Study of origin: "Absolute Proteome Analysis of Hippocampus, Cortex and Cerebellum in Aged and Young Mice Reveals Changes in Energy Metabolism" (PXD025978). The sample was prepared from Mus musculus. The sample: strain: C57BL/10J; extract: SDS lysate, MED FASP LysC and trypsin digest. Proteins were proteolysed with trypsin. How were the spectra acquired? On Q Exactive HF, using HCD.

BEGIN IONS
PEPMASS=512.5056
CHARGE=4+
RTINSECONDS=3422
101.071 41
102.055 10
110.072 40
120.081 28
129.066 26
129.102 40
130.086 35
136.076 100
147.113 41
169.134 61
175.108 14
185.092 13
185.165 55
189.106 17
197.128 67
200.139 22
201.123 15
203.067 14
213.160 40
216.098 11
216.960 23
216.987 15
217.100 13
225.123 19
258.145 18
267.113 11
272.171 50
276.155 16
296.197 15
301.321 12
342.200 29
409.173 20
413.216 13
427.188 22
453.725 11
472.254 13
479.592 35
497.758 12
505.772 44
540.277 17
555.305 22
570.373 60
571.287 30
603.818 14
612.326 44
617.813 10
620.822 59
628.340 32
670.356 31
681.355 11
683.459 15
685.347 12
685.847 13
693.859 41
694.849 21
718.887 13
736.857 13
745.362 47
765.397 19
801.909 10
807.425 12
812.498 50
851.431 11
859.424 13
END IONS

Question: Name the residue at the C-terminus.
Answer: The residue is lysine (K).

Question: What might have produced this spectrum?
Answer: GATTNICYNVLDRNVHEK - confident, 99%

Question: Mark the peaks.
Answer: 101.071 a2 | 102.055 imm(E) | 110.072 imm(H) | 129.066 b2 | 129.102 y1-H2O | 130.086 y1-NH3 | 136.076 imm(Y) | 147.113 y1 | 258.145 y2-H2O | 276.155 y2 | 413.216 y3 | 427.188 b5-H2O | 505.772 y8++ | 540.277 b6-H2O | 555.305 y9++ | 603.818 y10-NH3++ | 612.326 y10++ | 685.347 y11-NH3++ | 685.847 y11-NH3++ isotope | 693.859 y11++ | 736.857 y12-NH3++ | 745.362 y12++ | 765.397 y6-NH3 | 801.909 y13++

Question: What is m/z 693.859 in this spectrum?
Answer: mz=693.859; ion=y11++; description=the last 11 residues (YNVLDRNVHEK), charge 2+

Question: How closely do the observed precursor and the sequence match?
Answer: Theory gives m/z 512.5061; the error is then -1.0 ppm.

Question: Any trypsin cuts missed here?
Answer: No cut occurred after R13, so the count is 1.

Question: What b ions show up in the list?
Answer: b2.